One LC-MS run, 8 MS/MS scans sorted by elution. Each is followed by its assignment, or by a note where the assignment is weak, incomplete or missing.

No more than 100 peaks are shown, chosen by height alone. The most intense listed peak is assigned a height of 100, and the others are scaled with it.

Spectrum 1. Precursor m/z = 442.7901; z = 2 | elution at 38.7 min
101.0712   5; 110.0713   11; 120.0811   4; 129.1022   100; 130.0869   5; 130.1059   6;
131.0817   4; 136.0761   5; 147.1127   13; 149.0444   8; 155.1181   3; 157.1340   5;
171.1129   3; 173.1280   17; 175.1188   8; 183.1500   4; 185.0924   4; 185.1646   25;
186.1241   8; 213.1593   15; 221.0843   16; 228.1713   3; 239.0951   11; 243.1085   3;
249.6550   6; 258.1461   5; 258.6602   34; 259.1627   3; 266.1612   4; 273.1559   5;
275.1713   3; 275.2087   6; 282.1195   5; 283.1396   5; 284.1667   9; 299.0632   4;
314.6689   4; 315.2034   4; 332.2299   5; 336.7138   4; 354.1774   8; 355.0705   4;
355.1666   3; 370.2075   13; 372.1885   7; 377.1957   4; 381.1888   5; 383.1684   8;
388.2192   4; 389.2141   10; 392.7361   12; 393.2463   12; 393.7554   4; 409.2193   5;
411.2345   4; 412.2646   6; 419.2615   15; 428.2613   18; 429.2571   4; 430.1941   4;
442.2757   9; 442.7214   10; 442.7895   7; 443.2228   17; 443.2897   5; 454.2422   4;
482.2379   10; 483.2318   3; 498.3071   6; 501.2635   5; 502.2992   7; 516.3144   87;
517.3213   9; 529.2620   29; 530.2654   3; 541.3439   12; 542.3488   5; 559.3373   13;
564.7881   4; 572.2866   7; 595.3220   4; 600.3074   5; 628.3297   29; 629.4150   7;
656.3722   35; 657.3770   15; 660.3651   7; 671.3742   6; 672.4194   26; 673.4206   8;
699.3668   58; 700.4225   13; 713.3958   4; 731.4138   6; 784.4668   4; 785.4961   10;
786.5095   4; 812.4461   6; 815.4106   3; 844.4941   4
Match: VLIFHKK - 0.90
Order not fixed by the main ion series: none
Annotation:
y1-H2O	129.1022
y5	672.4194
a2	185.1646
b2	213.1593
y1	147.1127
y4	559.3373
immonium H	110.0713
y6	785.4961
y5 M+1	673.4206
parent²⁺	442.7895
y1-H2O M+1	130.1059
y3	412.2646
y2	275.2087
y1-NH3	130.0869
parent²⁺ M+1	443.2897
immonium F	120.0811
y5²⁺	336.7138
Probably co-isolated: TGSHVLAGTINQK [z=3] - y2 275.1713, b4 383.1684, y3 389.2141, b5 482.2379, y4 502.2992, b6 595.3220, y6 660.3651, y8 844.4941

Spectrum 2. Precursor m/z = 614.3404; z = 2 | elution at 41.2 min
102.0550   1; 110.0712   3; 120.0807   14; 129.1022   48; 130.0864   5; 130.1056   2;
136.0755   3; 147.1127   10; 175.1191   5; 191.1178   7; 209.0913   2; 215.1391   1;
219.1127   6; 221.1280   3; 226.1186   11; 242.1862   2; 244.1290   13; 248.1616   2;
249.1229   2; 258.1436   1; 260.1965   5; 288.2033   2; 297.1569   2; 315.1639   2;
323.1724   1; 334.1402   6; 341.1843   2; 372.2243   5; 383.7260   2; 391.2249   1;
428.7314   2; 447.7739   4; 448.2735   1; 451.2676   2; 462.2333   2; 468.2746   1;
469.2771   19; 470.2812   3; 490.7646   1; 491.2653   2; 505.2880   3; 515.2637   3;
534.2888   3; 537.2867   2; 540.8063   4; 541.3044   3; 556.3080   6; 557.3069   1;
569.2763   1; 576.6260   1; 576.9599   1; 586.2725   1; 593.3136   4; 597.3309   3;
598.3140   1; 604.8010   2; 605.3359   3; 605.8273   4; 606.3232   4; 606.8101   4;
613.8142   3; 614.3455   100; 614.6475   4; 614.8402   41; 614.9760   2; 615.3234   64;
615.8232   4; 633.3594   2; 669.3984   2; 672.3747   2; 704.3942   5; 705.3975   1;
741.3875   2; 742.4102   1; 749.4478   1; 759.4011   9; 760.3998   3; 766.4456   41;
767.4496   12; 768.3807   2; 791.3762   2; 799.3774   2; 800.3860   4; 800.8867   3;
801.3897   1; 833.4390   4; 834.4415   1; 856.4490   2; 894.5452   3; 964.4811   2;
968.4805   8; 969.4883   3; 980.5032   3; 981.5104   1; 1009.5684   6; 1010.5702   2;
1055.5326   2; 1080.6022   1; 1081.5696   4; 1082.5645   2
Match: no peptide assigned

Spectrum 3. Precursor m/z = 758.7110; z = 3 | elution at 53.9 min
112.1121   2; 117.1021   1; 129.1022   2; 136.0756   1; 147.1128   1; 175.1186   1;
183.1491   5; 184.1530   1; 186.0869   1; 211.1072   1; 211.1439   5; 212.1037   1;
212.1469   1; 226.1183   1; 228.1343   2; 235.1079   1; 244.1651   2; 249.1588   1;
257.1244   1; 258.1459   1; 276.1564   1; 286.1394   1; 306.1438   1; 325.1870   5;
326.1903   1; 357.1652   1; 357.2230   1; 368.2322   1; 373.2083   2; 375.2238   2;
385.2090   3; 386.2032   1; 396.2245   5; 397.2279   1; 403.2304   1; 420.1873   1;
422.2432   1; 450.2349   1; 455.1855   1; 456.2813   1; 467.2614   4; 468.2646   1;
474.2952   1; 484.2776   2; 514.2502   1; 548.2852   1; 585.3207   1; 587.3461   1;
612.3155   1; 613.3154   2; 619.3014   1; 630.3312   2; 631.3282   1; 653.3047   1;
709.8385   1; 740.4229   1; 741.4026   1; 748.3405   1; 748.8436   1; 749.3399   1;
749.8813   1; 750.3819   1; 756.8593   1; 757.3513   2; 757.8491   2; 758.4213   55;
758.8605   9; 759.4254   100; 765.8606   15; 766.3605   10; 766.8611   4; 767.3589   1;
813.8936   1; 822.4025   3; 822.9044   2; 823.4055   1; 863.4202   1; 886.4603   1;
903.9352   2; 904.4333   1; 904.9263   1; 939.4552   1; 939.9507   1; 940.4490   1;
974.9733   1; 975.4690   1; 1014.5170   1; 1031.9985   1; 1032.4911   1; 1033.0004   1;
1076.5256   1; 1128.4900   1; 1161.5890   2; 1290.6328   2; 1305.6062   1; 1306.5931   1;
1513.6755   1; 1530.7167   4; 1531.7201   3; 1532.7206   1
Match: no confident match

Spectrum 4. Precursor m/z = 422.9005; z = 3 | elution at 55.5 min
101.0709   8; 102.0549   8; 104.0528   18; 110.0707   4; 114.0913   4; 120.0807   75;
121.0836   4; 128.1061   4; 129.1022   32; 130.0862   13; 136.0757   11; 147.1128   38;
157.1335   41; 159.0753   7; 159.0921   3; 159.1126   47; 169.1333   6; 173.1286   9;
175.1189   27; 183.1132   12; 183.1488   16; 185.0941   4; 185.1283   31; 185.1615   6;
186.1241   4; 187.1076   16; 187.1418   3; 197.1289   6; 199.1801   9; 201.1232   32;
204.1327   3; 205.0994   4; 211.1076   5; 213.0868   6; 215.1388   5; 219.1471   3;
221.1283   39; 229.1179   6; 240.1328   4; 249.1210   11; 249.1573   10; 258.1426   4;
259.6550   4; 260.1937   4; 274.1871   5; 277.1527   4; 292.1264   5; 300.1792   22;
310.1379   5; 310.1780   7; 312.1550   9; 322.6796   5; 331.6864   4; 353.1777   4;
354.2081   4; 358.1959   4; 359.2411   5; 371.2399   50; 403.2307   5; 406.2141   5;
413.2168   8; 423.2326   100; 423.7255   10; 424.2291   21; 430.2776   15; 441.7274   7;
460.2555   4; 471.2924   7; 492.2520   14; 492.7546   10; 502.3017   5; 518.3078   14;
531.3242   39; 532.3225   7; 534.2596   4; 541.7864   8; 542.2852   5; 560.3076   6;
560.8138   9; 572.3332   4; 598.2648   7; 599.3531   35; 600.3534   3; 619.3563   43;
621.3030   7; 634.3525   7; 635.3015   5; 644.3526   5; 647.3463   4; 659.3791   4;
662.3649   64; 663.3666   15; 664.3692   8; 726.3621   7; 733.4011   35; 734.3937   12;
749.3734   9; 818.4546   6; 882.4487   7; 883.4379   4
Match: unassigned

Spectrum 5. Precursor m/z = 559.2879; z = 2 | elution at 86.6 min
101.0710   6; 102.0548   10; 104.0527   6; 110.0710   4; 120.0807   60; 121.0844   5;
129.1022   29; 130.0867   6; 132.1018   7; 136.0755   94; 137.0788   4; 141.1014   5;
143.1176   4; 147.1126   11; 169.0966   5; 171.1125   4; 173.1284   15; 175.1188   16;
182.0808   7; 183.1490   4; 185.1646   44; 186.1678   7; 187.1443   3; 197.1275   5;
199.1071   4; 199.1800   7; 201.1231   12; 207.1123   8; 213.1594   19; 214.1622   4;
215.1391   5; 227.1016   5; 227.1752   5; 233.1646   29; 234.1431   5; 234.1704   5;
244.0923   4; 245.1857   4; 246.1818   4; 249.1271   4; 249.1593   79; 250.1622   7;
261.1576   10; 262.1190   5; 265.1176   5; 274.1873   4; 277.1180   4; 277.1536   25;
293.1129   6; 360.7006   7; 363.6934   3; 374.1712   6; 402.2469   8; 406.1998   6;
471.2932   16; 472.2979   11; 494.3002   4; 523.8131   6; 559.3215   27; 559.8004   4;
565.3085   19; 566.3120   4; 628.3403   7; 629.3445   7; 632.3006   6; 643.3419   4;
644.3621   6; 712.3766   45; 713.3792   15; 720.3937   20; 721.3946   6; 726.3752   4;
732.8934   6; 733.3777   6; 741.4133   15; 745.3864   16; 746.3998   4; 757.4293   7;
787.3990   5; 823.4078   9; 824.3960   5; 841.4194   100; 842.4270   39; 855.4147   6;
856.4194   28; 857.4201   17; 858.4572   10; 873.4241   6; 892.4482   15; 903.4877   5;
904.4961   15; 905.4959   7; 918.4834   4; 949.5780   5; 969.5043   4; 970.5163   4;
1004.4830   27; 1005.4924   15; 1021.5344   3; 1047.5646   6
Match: LYEFYQVR - 0.98
Order not fixed by the main ion series: none
Annotation:
y6	841.4194
immonium Y	136.0755
a2	249.1593
immonium F	120.0807
y5	712.3766
y6 M+1	842.4270
y7	1004.4830
b2	277.1536
y4	565.3085
y1	175.1188
y5 M+1	713.3792
y7 M+1	1005.4924
immonium E	102.0548
y6-H2O	823.4078
y3	402.2469
a2 M+1	250.1622
YE internal	293.1129
immonium Q	101.0710
b3	406.1998
YE-CO internal	265.1176
y6-NH3	824.3960
immonium F M+1	121.0844
y4 M+1	566.3120
EF internal	277.1180
immonium Y M+1	137.0788
y2	274.1873
Probably co-isolated: IVSAMKDIVPEFISK [z=3] - y1 147.1126, b2 213.1594, y2 234.1431, y4 494.3002, y6 720.3937, b7 745.3864, y9 1047.5646

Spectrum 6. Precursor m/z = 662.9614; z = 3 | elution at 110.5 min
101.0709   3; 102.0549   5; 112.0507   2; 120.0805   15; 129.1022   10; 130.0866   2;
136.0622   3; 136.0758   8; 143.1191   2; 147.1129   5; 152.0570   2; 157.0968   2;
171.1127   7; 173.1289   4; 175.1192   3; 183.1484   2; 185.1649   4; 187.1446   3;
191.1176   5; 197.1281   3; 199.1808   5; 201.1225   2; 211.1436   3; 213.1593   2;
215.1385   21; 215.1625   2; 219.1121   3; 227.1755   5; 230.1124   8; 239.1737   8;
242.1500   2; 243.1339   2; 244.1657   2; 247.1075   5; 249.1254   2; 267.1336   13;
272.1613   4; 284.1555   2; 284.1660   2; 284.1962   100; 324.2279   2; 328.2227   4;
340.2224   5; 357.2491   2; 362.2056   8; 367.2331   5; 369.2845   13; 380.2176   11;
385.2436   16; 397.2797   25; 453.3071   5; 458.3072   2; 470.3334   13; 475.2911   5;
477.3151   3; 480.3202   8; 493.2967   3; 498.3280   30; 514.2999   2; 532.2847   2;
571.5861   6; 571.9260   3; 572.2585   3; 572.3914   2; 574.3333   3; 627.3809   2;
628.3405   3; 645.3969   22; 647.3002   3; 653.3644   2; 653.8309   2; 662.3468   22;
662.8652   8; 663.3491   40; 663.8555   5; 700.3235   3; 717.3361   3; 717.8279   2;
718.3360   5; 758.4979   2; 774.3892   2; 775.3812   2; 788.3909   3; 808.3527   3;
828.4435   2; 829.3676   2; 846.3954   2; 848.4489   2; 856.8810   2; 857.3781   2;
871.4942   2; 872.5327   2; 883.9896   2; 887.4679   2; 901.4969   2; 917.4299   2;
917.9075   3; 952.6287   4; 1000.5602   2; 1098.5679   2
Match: unknown

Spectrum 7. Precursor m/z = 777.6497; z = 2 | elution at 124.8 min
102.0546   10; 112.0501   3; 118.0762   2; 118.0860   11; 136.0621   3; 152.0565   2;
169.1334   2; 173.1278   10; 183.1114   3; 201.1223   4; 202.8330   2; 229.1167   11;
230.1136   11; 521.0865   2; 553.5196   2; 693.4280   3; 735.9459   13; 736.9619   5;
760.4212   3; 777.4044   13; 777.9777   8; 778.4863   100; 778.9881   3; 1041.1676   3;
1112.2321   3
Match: no peptide assigned

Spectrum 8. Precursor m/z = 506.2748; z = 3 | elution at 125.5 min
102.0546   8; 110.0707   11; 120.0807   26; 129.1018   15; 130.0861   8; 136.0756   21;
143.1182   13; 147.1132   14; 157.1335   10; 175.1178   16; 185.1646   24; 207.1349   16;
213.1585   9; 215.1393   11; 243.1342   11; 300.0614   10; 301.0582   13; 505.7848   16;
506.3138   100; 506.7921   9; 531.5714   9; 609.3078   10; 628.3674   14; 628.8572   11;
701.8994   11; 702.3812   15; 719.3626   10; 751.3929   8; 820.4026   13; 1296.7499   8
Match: none found

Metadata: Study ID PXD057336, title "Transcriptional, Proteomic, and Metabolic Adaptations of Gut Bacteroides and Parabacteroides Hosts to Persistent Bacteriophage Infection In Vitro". Digestion protease: trypsin. MS instrument: Orbitrap Exploris 480 | fragmentation: HCD.